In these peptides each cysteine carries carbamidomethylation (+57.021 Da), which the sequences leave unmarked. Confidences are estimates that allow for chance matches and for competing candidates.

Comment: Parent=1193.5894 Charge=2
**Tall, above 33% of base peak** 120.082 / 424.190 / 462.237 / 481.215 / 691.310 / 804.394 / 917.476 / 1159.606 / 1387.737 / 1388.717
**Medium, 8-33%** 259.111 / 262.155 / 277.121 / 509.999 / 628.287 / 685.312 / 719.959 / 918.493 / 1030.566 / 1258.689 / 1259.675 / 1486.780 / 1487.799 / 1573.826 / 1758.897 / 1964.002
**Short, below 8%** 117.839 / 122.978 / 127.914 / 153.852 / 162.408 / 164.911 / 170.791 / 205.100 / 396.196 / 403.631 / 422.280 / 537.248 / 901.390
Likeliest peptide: [Acetyl]-SFFGFGQSVEVEILLNDAESR
Match confidence: secure
Other candidates: none found
Molecular formula: C107H160N26O36 | Mass error: +6.4 ppm | Matched intensity: 79% | Bond coverage: 16 of 20 | Taxon: Homo sapiens | Precursor neutral mass: 2385.164 Da | Order not shown by the fragments: S1-F2, N16-D17, A18-E19, S20-R21
Marked peaks:
y2: 262.155
y4: 462.237
y6: 691.310
y7: 804.394
y8: 917.476
y9: 1030.566
y10: 1159.606
y11: 1258.689
y12: 1387.737
y13: 1486.780
y14: 1573.826
y16: 1758.897
b2: 277.121
b3: 424.190
b4: 481.215
b5: 628.287
b6: 685.312
b2-H2O: 259.111
a3: 396.196
int(FG): 205.100
Imm-F: 120.082

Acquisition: The sample was obtained from Homo sapiens. Protein cleavage by trypsin. The peptide ions were fragmented by HCD.